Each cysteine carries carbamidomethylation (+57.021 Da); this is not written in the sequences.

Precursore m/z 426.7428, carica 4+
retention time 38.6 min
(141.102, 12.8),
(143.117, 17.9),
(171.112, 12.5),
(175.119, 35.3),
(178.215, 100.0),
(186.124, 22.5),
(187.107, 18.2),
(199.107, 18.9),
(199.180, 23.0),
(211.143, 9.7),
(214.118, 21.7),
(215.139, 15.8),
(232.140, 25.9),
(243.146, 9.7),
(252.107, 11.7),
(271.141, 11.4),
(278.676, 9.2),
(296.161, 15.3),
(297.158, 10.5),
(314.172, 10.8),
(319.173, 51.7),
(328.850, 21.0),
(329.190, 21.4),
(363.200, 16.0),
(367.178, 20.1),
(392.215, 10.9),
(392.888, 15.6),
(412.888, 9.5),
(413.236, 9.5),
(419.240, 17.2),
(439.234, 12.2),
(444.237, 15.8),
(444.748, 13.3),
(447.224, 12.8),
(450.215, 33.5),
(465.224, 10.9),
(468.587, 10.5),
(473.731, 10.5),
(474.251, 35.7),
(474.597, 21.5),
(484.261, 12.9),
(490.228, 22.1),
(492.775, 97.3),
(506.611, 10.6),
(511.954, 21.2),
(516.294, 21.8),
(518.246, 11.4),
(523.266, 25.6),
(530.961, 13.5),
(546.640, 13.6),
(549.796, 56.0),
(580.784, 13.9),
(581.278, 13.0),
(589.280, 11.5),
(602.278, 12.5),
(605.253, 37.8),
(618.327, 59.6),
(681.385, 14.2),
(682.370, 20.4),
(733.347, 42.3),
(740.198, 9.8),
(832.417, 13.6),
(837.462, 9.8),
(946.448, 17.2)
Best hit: LLK[GG]HNPSQRPMLR (0.99)
Modifications: a diglycine remnant of ubiquitin on K3 | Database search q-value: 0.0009 | Protein: Aurora kinase A (AURKA, O14965) | Protein's organism: Homo sapiens | Order not shown by the fragments: L2-K3, P6-R9, M11-L12
Peak assignments:
(141.102, 12.8) [unassigned],
(143.117, 17.9) [unassigned],
(171.112, 12.5) [unassigned],
(175.119, 35.3) [y1],
(178.215, 100.0) [unassigned],
(186.124, 22.5) [unassigned],
(187.107, 18.2) [unassigned],
(199.107, 18.9) [unassigned],
(199.180, 23.0) [a2],
(211.143, 9.7) [unassigned],
(214.118, 21.7) [unassigned],
(215.139, 15.8) [unassigned],
(232.140, 25.9) [unassigned],
(243.146, 9.7) [unassigned],
(252.107, 11.7) [unassigned],
(271.141, 11.4) [unassigned],
(278.676, 9.2) [unassigned],
(296.161, 15.3) [unassigned],
(297.158, 10.5) [unassigned],
(314.172, 10.8) [unassigned],
(319.173, 51.7) [unassigned],
(328.850, 21.0) [y8 3+],
(329.190, 21.4) [unassigned],
(363.200, 16.0) [unassigned],
(367.178, 20.1) [unassigned],
(392.215, 10.9) [y6-NH3 2+],
(392.888, 15.6) [unassigned],
(412.888, 9.5) [unassigned],
(413.236, 9.5) [unassigned],
(419.240, 17.2) [y3],
(439.234, 12.2) [unassigned],
(444.237, 15.8) [b7-NH3 2+],
(444.748, 13.3) [unassigned],
(447.224, 12.8) [unassigned],
(450.215, 33.5) [unassigned],
(465.224, 10.9) [unassigned],
(468.587, 10.5) [unassigned],
(473.731, 10.5) [unassigned],
(474.251, 35.7) [unassigned],
(474.597, 21.5) [unassigned],
(484.261, 12.9) [y8-NH3 2+],
(490.228, 22.1) [unassigned],
(492.775, 97.3) [y8 2+],
(506.611, 10.6) [unassigned],
(511.954, 21.2) [unassigned],
(516.294, 21.8) [y4],
(518.246, 11.4) [unassigned],
(523.266, 25.6) [unassigned],
(530.961, 13.5) [y12 3+],
(546.640, 13.6) [unassigned],
(549.796, 56.0) [y9 2+],
(580.784, 13.9) [unassigned],
(581.278, 13.0) [unassigned],
(589.280, 11.5) [unassigned],
(602.278, 12.5) [unassigned],
(605.253, 37.8) [unassigned],
(618.327, 59.6) [y10 2+],
(681.385, 14.2) [unassigned],
(682.370, 20.4) [unassigned],
(733.347, 42.3) [unassigned],
(740.198, 9.8) [unassigned],
(832.417, 13.6) [unassigned],
(837.462, 9.8) [unassigned],
(946.448, 17.2) [unassigned]

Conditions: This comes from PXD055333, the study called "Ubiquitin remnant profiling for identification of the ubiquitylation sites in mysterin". The sample material stems from Homo sapiens. Sample details: strain: HEK293T; material: cells; genotype: mysterin wild type overexpression; extract: K-ε-GG ubiquitin remnant peptide enrichment. Proteolysis: trypsin. Spectra from Orbitrap Fusion Lumos, fragmentation method HCD.